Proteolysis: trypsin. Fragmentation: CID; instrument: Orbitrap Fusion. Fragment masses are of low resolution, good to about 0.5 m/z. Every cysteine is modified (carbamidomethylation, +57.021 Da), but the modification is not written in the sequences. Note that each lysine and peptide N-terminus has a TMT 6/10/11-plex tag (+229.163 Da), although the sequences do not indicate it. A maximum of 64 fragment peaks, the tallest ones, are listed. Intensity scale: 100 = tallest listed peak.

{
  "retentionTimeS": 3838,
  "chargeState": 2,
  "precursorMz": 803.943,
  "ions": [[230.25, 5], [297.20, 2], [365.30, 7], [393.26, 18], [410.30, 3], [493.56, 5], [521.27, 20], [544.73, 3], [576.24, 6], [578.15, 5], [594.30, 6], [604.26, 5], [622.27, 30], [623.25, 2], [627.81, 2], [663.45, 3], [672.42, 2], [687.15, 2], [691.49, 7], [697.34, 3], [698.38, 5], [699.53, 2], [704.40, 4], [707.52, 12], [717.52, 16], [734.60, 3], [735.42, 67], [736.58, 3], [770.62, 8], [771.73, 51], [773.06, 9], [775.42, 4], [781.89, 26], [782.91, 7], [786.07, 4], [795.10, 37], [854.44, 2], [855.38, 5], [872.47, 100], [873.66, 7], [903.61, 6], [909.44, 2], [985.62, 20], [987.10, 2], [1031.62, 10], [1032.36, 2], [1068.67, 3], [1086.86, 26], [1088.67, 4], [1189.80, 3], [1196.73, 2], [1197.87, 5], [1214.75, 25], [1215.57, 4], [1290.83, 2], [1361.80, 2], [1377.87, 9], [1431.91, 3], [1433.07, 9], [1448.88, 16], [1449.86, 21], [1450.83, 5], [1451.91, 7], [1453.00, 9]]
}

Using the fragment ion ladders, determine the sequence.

Precursor m/z 803.943 at 2+ works out to 1605.871 Da neutral mass.

We read the y series from the C-terminus, starting from water plus a proton (19.018):
y? 576.24: +557.22 = a gap that this step does not resolve
y? 704.40: +128.16 = Q
y? 775.42: +71.02 = A
y? 872.47: +97.05 = P
y? 985.62: +113.15 = L/I
y? 1086.86: +101.24 = T
y? 1214.75: +127.89 = Q
Delta (MH+ - last y): 392.13 = Y with the terminal +229.16

b ions read from the N-terminal end; the starting point is a proton (1.007):
b1 393.26: +392.25 = Y with the terminal +229.16
b2 521.27: +128.01 = Q
b3 622.27: +101.00 = T
b4 735.42: +113.15 = L/I
b6 903.61: +168.19 = a gap that fits A + P (order open)
b7 1031.62: +128.01 = Q
b8 1088.67: +57.05 = G
b9 1189.80: +101.13 = T
b10 1290.83: +101.03 = T
b11 1361.80: +70.97 = A
b12 1433.07: +71.27 = A
The last b ion falls 155.80 short of MH+ minus water, which corresponds to R

The matching sequence is YQTLPAQGTTAAR, which has a calculated mass of 1605.868 Da. Telling L from I takes more than these masses.

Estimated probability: 99%
Assigned peaks: 576.24 [y6]; 704.40 [y7]; 775.42 [y8]; 872.47 [y9]; 985.62 [y10]; 1086.86 [y11]; 1214.75 [y12]; 393.26 [b1]; 521.27 [b2]; 622.27 [b3]; 735.42 [b4]; 903.61 [b6]; 1031.62 [b7]; 1088.67 [b8]; 1189.80 [b9]; 1290.83 [b10]; 1361.80 [b11]; 1433.07 [b12]; 854.44 [y9-H2O]; 855.38 [y9-NH3]; 1068.67 [y11-H2O]; 1196.73 [y12-H2O]; 604.26 [b3-H2O]; 717.52 [b4-H2O]; 365.30 [a1]; 594.30 [a3]; 707.52 [a4]; 795.10 [parent-H2O++]; 623.25 [b3 13C]; 736.58 [b4 13C]; 873.66 [y9 13C]; 1215.57 [y12 13C]